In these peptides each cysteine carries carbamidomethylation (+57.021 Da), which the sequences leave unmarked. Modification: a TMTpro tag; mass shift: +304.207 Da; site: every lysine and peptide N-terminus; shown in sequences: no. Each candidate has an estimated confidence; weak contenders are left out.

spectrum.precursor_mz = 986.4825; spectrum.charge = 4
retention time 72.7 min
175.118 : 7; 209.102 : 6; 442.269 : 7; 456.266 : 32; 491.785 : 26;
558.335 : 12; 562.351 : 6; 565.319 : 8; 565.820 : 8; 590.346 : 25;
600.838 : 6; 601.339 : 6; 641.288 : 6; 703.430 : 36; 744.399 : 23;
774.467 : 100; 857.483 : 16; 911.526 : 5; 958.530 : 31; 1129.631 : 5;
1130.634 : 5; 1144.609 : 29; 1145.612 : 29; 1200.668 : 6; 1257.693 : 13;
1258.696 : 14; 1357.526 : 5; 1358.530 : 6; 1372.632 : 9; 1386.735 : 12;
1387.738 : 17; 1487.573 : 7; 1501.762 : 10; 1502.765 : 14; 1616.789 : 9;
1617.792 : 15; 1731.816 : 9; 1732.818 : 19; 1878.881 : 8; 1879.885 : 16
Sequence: DGLLAHAFAPGTGVGGDSHFDDDELWTLGEGQVVR
ID confidence: 99%
Mass error: -3.4 ppm | Matched intensity: 91% | Observed mass: 3941.901 Da | Order not shown by the fragments: D1-L3, P10-H19, G29-E30, G31-V34
Annotated peaks:
y1 175.118
y5 558.335
y7 744.399
y8 857.483
y9 958.530
y10 1144.609
y11 1257.693
y12 1386.735
y13 1501.762
y14 1616.789
y15 1731.816
y16 1878.881
b3 590.346
b4 703.430
b5 774.467
b6 911.526
b6²⁺ 456.266
b7²⁺ 491.785
b8 1129.631
b8²⁺ 565.319
b9 1200.668
b9²⁺ 600.838
a3 562.351
AH internal 209.102
b8²⁺ isotope 565.820
b9²⁺ isotope 601.339
b8 isotope 1130.634
y10 isotope 1145.612
y11 isotope 1258.696
y12 isotope 1387.738
y13 isotope 1502.765
y14 isotope 1617.792
y16 isotope 1879.885

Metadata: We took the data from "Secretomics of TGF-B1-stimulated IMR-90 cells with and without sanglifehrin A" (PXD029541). The material is from Homo sapiens. Experimental condition: strain: IMR-90; material: lung fibroblast culture supernatant (secretome); method: TMT multiplexed, Orbitrap Fusion Lumos; extract: tryptic peptides. Proteolysis was carried out with trypsin.